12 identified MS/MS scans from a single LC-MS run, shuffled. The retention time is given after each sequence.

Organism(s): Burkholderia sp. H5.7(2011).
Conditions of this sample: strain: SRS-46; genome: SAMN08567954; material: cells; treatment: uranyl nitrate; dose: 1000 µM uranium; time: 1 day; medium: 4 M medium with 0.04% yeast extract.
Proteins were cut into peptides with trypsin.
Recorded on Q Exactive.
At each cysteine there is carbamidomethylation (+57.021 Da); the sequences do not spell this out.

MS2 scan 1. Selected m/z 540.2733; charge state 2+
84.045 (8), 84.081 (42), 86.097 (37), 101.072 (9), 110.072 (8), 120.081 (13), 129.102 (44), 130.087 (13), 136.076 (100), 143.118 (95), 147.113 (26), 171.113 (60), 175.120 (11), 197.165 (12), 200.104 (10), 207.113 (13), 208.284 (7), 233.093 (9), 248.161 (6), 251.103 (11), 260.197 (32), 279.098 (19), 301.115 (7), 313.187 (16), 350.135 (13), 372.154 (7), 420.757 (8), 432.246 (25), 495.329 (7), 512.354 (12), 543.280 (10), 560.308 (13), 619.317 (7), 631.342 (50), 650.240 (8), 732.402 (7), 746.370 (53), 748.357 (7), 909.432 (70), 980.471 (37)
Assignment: VAYDAQGDLK [0.99]
Marked peaks: 136.076: imm. Y, 143.118: a2, 909.432: y8, 171.113: b2, 746.370: y7, 631.342: y6, 129.102: y1-18, 84.081: imm. K-17, 86.097: imm. L/I, 980.471: y9, 260.197: y2, 147.113: y1, 432.246: y4, 279.098: internal-YD, 130.087: y1-17, 560.308: y5, 350.135: internal-AYD, 251.103: internal-YD-28, 543.280: y5-17, 200.104: internal-AQ, 101.072: imm. Q, 84.045: imm. Q-17, 301.115: internal-QGD, 372.154: internal-DAQG
tR = 26.1 min

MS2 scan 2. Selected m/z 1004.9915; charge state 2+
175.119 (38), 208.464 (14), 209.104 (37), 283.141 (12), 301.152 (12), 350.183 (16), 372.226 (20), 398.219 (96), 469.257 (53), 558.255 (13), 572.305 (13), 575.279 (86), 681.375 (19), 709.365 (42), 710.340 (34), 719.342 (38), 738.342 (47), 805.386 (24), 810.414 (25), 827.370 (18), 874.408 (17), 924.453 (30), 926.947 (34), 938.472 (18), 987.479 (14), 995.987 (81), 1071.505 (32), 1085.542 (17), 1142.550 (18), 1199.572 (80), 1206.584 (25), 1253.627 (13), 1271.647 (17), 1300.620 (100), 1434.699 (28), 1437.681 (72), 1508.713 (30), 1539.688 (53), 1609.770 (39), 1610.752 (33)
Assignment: GVSGVTAHTGAFSVYPSTDR [0.99]
Marked peaks: 1300.620: y12, 575.279: y5, 995.987: precursor-18^2+, 1199.572: y11, 1437.681: y13, 738.342: y6, 709.365: b8, 1609.770: y15, 719.342: y13^2+, 175.119: y1, 209.104: internal-AH, 710.340: y13-18^2+, 926.947: y18^2+, 1071.505: y9, 1508.713: y14, 924.453: y8, 1434.699: b15, 810.414: b9, 805.386: y15^2+, 938.472: b11, 1142.550: y10, 1085.542: b12, 1271.647: b14, 572.305: b7, 1253.627: b14-18, 558.255: y5-17, 283.141: b4-18, 301.152: b4
tR = 34.4 min

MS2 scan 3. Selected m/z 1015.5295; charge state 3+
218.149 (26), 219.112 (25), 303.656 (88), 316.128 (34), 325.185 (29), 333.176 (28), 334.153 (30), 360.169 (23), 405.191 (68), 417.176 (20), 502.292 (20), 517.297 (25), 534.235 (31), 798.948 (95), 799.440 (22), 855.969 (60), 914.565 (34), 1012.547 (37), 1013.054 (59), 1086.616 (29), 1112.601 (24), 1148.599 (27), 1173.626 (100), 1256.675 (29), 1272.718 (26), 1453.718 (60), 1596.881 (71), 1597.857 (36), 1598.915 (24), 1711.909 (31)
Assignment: AFWETDASLAEINPLNVSGDGKVIALDAK [0.99]
Marked peaks: 798.948: y16^2+, 1596.881: y16, 405.191: b3, 855.969: y17^2+, 1013.054: y20^2+ M+1, 1012.547: y20^2+, 316.128: internal-WE, 914.565: y9, 534.235: b4, 334.153: internal-FW, 1086.616: y11, 325.185: internal-INP, 333.176: y3, 1272.718: y13, 218.149: y2, 219.112: b2, 517.297: y5, 1112.601: y22^2+, 417.176: internal-WET
tR = 54.0 min

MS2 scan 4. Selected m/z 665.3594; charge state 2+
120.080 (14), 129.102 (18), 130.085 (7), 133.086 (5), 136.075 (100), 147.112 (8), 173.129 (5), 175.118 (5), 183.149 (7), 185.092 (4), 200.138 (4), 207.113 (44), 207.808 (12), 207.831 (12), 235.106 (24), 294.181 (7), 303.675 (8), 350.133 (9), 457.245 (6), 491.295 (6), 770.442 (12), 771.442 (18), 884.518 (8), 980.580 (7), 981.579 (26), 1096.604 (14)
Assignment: YADPLSLIYFK [0.99]
Marked peaks: 136.075: imm. Y, 207.113: a2, 235.106: b2, 129.102: y1-18, 120.080: imm. F, 770.442: y6, 350.133: b3, 147.112: y1, 980.580: y8, 130.085: y1-17, 294.181: y2, 457.245: y3
tR = 53.4 min

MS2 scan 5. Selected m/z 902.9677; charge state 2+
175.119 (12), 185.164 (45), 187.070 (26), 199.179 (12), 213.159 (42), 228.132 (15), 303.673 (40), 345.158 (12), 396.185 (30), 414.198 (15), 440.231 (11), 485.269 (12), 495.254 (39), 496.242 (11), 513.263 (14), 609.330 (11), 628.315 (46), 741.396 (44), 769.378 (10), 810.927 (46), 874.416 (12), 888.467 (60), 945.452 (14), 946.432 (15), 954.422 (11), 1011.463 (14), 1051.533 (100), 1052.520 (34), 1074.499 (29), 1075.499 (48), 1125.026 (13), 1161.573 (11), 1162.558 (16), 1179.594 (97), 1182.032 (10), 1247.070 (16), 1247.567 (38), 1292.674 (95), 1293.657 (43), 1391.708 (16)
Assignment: EGLNVLQYFISTHGAR [0.99]
Marked peaks: 1051.533: y9, 1179.594: y10, 1292.674: y11, 888.467: y8, 628.315: y6, 185.164: internal-VL-28, 741.396: y7, 213.159: internal-VL, 495.254: b5-18, 396.185: b4-18, 187.070: b2, 1162.558: y10-17, 414.198: b4, 228.132: internal-LN, 513.263: b5, 175.119: y1, 485.269: a5, 1161.573: y10-18, 496.242: b5-17, 440.231: y4, 609.330: b6-17
tR = 52.9 min

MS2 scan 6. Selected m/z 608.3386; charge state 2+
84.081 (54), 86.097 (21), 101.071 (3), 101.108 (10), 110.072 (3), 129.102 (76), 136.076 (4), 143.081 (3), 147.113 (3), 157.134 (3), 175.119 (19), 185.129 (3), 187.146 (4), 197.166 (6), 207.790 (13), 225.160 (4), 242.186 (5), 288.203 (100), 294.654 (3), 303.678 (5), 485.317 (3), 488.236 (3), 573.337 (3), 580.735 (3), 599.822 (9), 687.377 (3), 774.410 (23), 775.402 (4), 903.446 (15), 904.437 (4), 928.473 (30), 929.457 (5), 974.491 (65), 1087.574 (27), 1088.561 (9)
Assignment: KLAESNGIDIR [0.99]
Marked peaks: 288.203: y2, 974.491: y9, 84.081: imm. K-17, 928.473: b9, 1087.574: y10, 774.410: y7, 86.097: imm. L/I, 175.119: y1, 903.446: y8, 101.108: a1, 599.822: precursor-17^2+, 242.186: b2, 225.160: b2-17, 573.337: y5, 687.377: y6, 185.129: internal-LA, 157.134: internal-LA-28
tR = 27.2 min

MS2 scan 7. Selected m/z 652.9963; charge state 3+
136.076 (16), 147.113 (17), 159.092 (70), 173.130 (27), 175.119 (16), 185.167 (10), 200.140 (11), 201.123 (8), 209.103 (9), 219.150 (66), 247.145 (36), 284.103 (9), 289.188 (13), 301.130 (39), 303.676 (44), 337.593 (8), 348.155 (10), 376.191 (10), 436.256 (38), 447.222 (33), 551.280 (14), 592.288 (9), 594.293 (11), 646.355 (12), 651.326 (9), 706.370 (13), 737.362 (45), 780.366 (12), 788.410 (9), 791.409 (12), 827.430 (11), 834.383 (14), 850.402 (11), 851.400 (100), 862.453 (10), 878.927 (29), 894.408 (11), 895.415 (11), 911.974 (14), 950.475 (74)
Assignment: FVEAFWNIVNWDFAAK [0.99]
Marked peaks: 851.400: y7, 950.475: y8, 159.092: imm. W, 219.150: a2, 737.362: y6, 301.130: internal-WN, 436.256: y4, 247.145: b2, 447.222: b4, 147.113: y1, 834.383: y7-17, 551.280: y5, 289.188: y3, 791.409: y13^2+, 780.366: b6, 200.140: y2-18, 594.293: b5, 895.415: b7 M+1, 894.408: b7, 348.155: internal-EAF, 376.191: b3, 201.123: y2-17
tR = 58.8 min

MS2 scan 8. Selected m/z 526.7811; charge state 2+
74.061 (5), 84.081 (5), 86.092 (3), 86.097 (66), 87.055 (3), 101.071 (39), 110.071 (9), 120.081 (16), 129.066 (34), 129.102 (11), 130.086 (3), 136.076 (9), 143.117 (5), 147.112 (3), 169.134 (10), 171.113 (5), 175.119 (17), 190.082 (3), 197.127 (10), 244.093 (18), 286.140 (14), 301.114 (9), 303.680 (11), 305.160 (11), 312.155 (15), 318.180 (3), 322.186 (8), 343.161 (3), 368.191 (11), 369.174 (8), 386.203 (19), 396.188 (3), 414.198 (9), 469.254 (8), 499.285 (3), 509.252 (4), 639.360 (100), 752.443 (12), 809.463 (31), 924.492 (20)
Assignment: GADGLLGFFR [0.99]
Marked peaks: 639.360: y5, 86.097: imm. L/I, 101.071: a2, 129.066: b2, 809.463: y7, 924.492: y8, 386.203: a5, 244.093: b3, 175.119: y1, 120.081: imm. F, 286.140: internal-DGL, 752.443: y6, 305.160: y2-17, 301.114: b4, 414.198: b5, 469.254: y3, 322.186: y2, 171.113: internal-GL, 143.117: internal-GL-28, 509.252: y4-17, 318.180: internal-LGF, 396.188: b5-18
tR = 50.8 min

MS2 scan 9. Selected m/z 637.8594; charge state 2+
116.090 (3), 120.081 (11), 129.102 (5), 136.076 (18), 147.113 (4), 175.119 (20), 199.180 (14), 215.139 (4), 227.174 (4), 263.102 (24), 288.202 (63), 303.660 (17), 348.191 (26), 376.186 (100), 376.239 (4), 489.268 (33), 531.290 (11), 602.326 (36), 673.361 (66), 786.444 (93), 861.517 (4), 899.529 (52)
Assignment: (ac)-AYVIIAAQDIR [0.99]
Marked peaks: 376.186: b3, 786.444: y7, 673.361: y6, 288.202: y2, 899.529: y8, 602.326: y5, 489.268: b4, 348.191: a3, 175.119: y1, 136.076: imm. Y, 199.180: internal-II-28, 531.290: y4, 227.174: internal-II
tR = 55.4 min

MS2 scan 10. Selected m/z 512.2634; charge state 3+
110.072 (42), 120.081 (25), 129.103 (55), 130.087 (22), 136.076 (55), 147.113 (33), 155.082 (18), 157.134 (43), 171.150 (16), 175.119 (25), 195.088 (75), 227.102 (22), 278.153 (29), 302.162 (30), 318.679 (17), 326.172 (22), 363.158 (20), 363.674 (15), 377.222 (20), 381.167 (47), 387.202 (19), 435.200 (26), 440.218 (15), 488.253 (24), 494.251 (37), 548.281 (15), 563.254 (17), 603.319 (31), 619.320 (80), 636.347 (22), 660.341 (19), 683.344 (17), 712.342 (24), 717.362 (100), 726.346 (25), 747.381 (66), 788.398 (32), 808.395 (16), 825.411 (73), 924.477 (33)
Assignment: AIRYDQAGGPEVMK [0.99]
Marked peaks: 717.362: y7, 619.320: b5, 747.381: b6, 136.076: imm. Y, 129.103: y1-18, 157.134: a2, 147.113: y1, 788.398: y8, 603.319: y5, 302.162: y5^2+, 278.153: y2, 435.200: internal-RYD, 488.253: y4-18, 227.102: internal-PE, 326.172: internal-PEV, 130.087: y1-17, 377.222: y3, 660.341: y6, 155.082: internal-GP, 563.254: internal-RYDQ, 548.281: internal-IRYD
tR = 28.9 min

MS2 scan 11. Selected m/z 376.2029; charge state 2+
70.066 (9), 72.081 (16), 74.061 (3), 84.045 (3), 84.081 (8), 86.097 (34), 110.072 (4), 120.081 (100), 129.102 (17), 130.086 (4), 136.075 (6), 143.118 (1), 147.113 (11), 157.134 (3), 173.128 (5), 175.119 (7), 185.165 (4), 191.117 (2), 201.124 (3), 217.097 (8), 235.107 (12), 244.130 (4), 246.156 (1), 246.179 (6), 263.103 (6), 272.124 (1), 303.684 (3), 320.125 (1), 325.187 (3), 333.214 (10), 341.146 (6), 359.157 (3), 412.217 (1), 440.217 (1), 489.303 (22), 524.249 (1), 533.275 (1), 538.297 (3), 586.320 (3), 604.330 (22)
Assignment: FDGVSVK [0.99]
Marked peaks: 120.081: imm. F, 489.303: y5, 604.330: y6, 129.102: y1-18, 72.081: imm. V, 235.107: a2, 147.113: y1, 333.214: y3, 84.081: imm. K-17, 246.179: y2, 263.103: b2, 130.086: y1-17, 244.130: internal-GVS, 586.320: y6-18, 359.157: internal-DGVS, 272.124: internal-DGV, 320.125: b3
tR = 26.4 min

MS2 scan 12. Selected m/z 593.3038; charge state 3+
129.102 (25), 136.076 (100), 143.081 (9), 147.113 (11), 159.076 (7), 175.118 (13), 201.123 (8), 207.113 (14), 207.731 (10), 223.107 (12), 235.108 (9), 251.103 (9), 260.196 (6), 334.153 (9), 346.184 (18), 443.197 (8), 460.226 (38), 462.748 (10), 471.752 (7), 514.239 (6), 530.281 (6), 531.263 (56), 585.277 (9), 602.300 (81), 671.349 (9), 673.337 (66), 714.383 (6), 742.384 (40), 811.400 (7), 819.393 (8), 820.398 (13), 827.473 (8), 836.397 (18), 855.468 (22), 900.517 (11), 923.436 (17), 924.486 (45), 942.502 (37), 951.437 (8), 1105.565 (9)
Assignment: SGAARDIALSYAAANGGGR [0.99]
Marked peaks: 136.076: imm. Y, 602.300: y7, 673.337: y8, 531.263: y6, 924.486: b10-18, 742.384: b8, 460.226: y5, 942.502: b10, 855.468: b9, 346.184: y4, 836.397: y9, 923.436: y10, 207.113: internal-YA-28, 175.118: y1, 223.107: internal-SY-28, 462.748: b10-18^2+, 671.349: b7, 235.108: internal-YA, 143.081: internal-AA, 585.277: y7-17, 1105.565: b11, 251.103: internal-SY, 827.473: a9, 443.197: y5-17, 201.123: internal-LS, 471.752: b10^2+, 514.239: y6-17
tR = 34.4 min